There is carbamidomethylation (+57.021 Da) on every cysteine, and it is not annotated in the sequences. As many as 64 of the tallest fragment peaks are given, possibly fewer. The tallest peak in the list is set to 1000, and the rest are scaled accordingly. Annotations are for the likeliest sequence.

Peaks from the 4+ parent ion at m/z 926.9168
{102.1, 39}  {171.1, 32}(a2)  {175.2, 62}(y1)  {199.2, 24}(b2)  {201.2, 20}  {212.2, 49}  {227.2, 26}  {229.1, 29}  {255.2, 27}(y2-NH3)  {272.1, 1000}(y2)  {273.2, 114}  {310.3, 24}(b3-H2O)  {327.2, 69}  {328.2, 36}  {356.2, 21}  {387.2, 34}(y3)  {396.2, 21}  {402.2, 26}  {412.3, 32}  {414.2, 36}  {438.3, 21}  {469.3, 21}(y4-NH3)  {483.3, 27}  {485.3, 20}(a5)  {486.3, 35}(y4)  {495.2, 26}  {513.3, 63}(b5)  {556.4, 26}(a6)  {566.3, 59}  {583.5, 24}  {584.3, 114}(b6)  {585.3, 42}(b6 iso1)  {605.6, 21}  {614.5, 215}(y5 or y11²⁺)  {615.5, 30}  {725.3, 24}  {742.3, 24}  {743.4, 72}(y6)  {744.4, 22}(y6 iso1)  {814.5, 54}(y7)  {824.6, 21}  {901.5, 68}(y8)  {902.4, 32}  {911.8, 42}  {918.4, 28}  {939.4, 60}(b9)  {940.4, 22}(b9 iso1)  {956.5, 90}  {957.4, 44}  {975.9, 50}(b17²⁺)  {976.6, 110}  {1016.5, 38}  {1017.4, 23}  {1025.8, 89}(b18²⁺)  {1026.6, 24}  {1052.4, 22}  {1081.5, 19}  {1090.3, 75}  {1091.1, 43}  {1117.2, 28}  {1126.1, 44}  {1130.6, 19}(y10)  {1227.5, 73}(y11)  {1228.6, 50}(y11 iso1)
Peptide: TPEGQAPEEIIM[Oxidation]DQHEEVEAVEPNDSAEQVDPR
Assignment confidence: 0.99
Chemical formula: C153H238N42O63S
Precursor mass error: -1.4 ppm
Share of listed intensity explained: 61%
Backbone bonds with an ion: 15 of 32
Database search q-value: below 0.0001
Residues whose order the peaks leave open: T1-P2, E3-Q5, P7-E9, I10-E17, E19-E22, N24-D25, E28-Q29

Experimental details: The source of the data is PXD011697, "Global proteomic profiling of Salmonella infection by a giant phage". Sample details: organism: Salmonella enterica serovar Typhimurium; material: cells; medium: M9CA medium with glucose. The sample was digested using trypsin. The data come from Orbitrap Fusion Lumos. Fragment masses are of low resolution, good to about 0.5 m/z.